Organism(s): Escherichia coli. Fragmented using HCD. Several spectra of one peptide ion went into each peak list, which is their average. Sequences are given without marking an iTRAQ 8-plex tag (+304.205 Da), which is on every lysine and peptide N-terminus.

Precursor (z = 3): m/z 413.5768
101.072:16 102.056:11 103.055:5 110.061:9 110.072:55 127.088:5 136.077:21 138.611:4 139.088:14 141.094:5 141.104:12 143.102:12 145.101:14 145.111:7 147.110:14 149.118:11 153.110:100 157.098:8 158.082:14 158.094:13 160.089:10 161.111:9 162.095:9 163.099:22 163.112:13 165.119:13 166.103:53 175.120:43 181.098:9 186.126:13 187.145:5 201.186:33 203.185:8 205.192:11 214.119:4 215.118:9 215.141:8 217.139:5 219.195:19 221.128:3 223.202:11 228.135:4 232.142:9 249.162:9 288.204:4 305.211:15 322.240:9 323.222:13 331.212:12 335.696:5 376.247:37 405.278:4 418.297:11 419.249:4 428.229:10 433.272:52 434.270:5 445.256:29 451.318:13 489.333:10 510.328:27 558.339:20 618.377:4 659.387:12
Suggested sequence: QFTINVGR 99%
Formula: C48[13C]7H91N16[15N]O15
Calculated mass: 1237.7086 Da
Matched intensity: 26%
Order not shown by the fragments: none
Ion assignments: 101.072 = Q immonium, 158.094 = y(1)-NH3+, 175.120 = y(1)+, 215.118 = y(2)-NH3+, 232.142 = y(2)+, 305.211 = tag ion, 331.212 = y(3)+, 405.278 = a(1)+, 428.229 = y(4)-NH3+, 433.272 = b(1)+, 434.270 = b(1)+ iso1, 445.256 = y(4)+, 558.339 = y(5)+, 659.387 = y(6)+